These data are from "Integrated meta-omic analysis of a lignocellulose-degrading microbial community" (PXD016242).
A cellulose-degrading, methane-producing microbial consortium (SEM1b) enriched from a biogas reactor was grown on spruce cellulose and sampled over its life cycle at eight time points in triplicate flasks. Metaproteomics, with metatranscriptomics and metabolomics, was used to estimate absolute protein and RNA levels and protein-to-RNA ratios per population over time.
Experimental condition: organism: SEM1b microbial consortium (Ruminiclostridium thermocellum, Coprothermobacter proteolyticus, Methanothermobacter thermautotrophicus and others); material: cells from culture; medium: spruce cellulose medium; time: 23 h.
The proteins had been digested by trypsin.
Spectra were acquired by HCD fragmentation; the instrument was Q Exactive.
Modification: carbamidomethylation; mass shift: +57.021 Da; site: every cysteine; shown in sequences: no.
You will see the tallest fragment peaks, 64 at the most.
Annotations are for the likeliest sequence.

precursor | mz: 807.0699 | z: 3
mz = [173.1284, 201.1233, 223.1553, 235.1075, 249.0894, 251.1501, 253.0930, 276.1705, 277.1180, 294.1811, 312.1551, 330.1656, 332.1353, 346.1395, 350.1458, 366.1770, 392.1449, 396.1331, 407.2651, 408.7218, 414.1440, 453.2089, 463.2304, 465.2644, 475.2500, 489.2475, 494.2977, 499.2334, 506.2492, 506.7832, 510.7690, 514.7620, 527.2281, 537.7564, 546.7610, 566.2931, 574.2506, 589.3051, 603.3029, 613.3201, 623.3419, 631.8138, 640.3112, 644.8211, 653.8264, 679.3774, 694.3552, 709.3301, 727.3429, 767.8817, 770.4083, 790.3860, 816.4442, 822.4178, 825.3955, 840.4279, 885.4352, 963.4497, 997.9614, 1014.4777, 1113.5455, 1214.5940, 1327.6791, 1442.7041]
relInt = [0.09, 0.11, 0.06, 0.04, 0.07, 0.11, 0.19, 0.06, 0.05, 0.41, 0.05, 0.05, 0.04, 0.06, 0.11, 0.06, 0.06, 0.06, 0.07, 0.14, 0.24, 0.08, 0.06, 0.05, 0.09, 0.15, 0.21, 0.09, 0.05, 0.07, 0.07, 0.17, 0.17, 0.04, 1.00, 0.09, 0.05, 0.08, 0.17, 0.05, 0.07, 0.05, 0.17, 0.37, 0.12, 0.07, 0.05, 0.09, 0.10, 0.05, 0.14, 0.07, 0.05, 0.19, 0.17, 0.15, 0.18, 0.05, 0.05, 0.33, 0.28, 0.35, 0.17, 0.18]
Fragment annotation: y2+ +FK = 294.1811, y3+ +I = 407.2651, y4+ +S = 494.2977, y5+ +E = 623.3419, y6+ +F = 770.4083, y7+ +D = 885.4352, y8+ +E = 1014.4777, y9+ +V = 1113.5455, y10+ +T = 1214.5940, y11+ +L = 1327.6791, y12+ +D = 1442.7041, y13++ +H = 790.3860, b3+ +M[Oxidation]EH = 414.1440, b4+ +L = 527.2281, b5+ +I = 640.3112, b6+ +S = 727.3429, b7+ +L = 840.4279, b8++ +H = 489.2475, b9++ +D = 546.7610, b10++ +L = 603.3029, b11++ +T = 653.8264, b13++ +VE = 767.8817, b14++ +D = 825.3955, b16++ +FE = 963.4497, y2-H2O+ = 276.1705, y8-NH3++ = 499.2334, b3-CH4SO+ = 350.1458, b3-H2O+ = 396.1331, b4-CH4SO+ = 463.2304, b6-H2O+ = 709.3301, b7-H2O+ = 822.4178, b9-H2O++ = 537.7564, b11-H2O++ = 644.8211, b12-H2O++ = 694.3552, b17-H2O++ = 997.9614, a2+ = 249.0894, internal-IS-CO = 173.1284, internal-IS = 201.1233, internal-HL-CO = 223.1553, internal-HL = 251.1501, internal-HD = 253.0930, internal-FE = 277.1180, internal-DLT-H2O = 312.1551, internal-DLT = 330.1656, internal-LHD = 366.1770, internal-EDF = 392.1449, internal-SLHD = 453.2089
Interpretation: M[Oxidation]EHLISLHDLTVEDFESIFK - near certain, 99%
PTMs: oxidation on M1 | Molecular formula: C109H167N25O35S | Calculated mass: 2418.1777 Da | Mass error: +4.2 ppm | Intensity explained: 86% | Source protein: Ornithine carbamoyltransferase (Cthe_1869, A3DGL1) | Protein positions: 1-20 | Protein's organism: Acetivibrio thermocellus | Observed mass: 2418.188 Da